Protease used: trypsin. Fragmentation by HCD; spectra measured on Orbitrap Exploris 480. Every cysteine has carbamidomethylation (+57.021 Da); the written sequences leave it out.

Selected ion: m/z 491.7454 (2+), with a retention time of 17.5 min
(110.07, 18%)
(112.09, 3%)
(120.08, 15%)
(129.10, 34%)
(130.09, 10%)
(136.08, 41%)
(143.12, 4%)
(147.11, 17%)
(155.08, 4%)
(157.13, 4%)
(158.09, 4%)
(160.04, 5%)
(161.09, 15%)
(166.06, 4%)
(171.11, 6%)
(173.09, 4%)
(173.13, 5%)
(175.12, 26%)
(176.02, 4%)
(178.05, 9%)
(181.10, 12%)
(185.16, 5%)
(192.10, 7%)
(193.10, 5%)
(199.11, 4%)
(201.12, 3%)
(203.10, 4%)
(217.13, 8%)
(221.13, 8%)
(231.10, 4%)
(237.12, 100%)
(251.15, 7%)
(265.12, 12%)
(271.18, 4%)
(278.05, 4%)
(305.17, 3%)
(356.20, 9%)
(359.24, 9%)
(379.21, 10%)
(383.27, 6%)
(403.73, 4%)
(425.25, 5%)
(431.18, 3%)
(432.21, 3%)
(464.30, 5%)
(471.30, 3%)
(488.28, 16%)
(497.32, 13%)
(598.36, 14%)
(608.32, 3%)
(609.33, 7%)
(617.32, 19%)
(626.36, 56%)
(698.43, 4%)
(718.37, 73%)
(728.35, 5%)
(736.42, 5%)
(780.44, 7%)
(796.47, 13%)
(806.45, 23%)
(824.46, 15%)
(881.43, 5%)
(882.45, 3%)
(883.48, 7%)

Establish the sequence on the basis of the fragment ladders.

The precursor appears at m/z 491.7454 with charge 2+; its neutral mass is 981.476 Da.

Start at 19.018 (water plus a proton) and follow the y series from the C-terminus:
y1 175.12: +156.10 = R
y3 359.24: +184.12 = a gap that may be A + L/I (this step gives no order)
y4 488.28: +129.04 = E
y5 617.32: +129.04 = E
y6 718.37: +101.05 = T
y7 881.43: +163.06 = Y
Subtract the last y ion from the whole peptide (MH+): 101.05 = T

The steps fix TYTEE(184.12 Da)R, where a mass stands for residues that they leave open.

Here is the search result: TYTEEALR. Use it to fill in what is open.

- AL: calculated 184.121, observed 184.12
Total: 981.477 Da calculated, 981.476 Da from the precursor.

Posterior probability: 0.99
Assignments:
112.09 imm(R-NH3)
136.08 imm(Y)
158.09 y1-NH3
175.12 y1
203.10 internal TE-CO
231.10 internal TE
237.12 a2
265.12 b2
271.18 y2-NH3
359.24 y3
431.18 internal TEEA
432.21 y7-H2O 2+
488.28 y4
617.32 y5
718.37 y6
881.43 y7